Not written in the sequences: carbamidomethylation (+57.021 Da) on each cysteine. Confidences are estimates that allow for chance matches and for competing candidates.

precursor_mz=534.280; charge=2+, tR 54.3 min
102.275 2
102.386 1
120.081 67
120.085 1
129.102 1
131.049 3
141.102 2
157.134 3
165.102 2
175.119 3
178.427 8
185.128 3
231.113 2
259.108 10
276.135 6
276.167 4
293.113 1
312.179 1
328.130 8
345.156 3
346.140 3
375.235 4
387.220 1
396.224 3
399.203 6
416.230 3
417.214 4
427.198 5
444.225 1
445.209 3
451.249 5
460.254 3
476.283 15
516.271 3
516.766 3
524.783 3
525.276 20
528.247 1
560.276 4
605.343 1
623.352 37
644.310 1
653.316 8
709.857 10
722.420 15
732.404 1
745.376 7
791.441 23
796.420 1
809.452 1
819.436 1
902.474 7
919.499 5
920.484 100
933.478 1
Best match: FQ[-17.0265]SVFTVTR
Confidence: leaning, 70%
Runners-up: none of these - doubtful, 30%
Fragment matches:
120.081,imm. F
175.119,y1
231.113,a2
259.108,b2
276.167,y2
312.179,y5 2+
328.130,b3-H2O
346.140,b3
375.235,y3
396.224,y7-H2O 2+
417.214,a4
427.198,b4-H2O
445.209,b4
476.283,y4
525.276,precursor-H2O 2+
605.343,y5-H2O
623.352,y5
722.420,y6
791.441,y7-H2O
809.452,y7
902.474,y8-H2O
920.484,y8

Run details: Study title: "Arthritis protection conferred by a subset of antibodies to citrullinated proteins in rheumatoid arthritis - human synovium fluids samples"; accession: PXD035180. organism=Homo sapiens. Sample conditions: material: synovial fluid, immunoprecipitated; clinical group: rheumatoid arthritis. Digested with trypsin. Precursors were fragmented using HCD; instrument: Orbitrap Fusion Lumos.